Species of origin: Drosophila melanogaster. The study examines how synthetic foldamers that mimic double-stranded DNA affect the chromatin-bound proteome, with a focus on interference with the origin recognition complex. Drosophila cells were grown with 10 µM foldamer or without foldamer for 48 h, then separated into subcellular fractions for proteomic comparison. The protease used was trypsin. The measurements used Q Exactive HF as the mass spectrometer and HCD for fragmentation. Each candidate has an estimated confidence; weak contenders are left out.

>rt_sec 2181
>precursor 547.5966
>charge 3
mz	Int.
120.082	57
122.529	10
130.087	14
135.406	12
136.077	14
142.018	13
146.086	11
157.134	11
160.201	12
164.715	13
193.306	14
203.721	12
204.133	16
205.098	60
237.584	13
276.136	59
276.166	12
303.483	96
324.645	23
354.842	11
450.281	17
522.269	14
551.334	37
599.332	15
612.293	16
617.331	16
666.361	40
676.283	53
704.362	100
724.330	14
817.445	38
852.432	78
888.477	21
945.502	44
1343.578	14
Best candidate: M[Oxidation]LHDYIGEDTFRK
Conf.: high
Error: +0.9 ppm
Backbone bonds with an ion: 5 of 12
Precursor neutral mass: 1639.768 Da
Order not fixed by the main ion series: M1-Y5, G7-E8, F11-K13
Fragment ions: 450.281 y3 +FRK, 551.334 y4 +T, 276.166 y4^2+, 666.361 y5 +D, 852.432 y7 +GE, 676.283 b5, 130.087 y1-NH3, 120.082 Imm-F, 136.077 Imm-Y